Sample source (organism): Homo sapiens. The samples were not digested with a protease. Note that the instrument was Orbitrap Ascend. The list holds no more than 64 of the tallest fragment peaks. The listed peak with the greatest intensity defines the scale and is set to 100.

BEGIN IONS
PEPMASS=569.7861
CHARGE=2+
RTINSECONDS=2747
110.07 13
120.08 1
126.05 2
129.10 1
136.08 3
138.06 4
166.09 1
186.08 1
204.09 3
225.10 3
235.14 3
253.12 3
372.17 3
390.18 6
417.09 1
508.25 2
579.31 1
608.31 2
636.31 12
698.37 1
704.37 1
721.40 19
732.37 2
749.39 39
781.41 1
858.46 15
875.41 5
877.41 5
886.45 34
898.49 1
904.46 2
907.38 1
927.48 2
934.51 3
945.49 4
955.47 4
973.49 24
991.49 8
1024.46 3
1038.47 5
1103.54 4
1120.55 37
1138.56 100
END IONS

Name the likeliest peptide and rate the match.
1. RYSTQIHSF [high, 99%]

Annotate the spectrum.
* 166.09 = y1
* 253.12 = y2
* 390.18 = y3
* 732.37 = y6
* 508.25 = b4
* 636.31 = b5
* 749.39 = b6
* 886.45 = b7
* 973.49 = b8
* 372.17 = y3-H2O
* 955.47 = b8-H2O
* 608.31 = a5
* 721.40 = a6
* 858.46 = a7
* 945.49 = a8
* 1138.56 = prec
* 110.07 = immonium H
* 120.08 = immonium F
* 136.08 = immonium Y

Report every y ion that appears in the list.
y1, y2, y3 and y6.

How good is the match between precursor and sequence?
The calculated m/z equals 569.7856; accordingly, the error equals +0.8 ppm.

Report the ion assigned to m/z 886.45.
Identity of m/z 886.45: b7 - the first 7 residues (RYSTQIH), charge 1+.